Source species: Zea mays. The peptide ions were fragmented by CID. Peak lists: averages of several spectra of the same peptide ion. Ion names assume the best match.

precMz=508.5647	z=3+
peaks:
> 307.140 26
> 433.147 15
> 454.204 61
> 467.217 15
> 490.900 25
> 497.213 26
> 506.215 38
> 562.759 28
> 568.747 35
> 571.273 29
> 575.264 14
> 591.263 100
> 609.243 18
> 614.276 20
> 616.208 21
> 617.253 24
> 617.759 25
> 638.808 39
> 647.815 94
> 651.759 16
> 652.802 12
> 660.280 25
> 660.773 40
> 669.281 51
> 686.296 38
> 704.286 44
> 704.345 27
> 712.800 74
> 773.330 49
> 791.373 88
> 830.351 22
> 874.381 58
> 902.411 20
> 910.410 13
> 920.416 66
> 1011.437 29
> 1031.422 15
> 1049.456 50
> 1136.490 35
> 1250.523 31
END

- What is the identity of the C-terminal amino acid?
  Lysine, i.e. K.

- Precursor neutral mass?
  M = (m/z − 1.00728) × 3 = 1522.672 Da.

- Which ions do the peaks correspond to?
  307.14 [y2 +C[Carbamidomethyl]K]; 454.20 [y3 +F]; 591.26 [y4 +H]; 704.35 [y5 +I]; 791.37 [y6 +S]; 920.42 [y7 +E]; 1049.46 [y8 +E]; 1136.49 [y9 +S]; 568.75 [y9 2+]; 1250.52 [y10 +N]; 669.28 [y11 2+ +S]; 712.80 [y12 2+ +S]; 902.41 [y7-H2O]; 617.25 [y10-NH3 2+]; 660.28 [y11-H2O 2+]; 660.77 [y11-NH3 2+]; 704.29 [y12-NH3 2+]; 433.15 [internal-SEES]; 467.22 [internal-ESIH]; 617.76 [y10-NH3 2+ 13C]

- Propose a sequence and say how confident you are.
  VSSNSEESIHFC[Carbamidomethyl]K
ID confidence: 0.99

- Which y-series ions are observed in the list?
  y2, y3, y4, y5, y6, y7, y8, y9, y10, y11 and y12.

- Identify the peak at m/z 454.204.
  The identity of the m/z 454.204 peak is y3: the last 3 residues (FCK), charge 1+.

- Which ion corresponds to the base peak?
  For m/z 591.263, the assignment is y4: the last 4 residues (HFCK), charge 1+.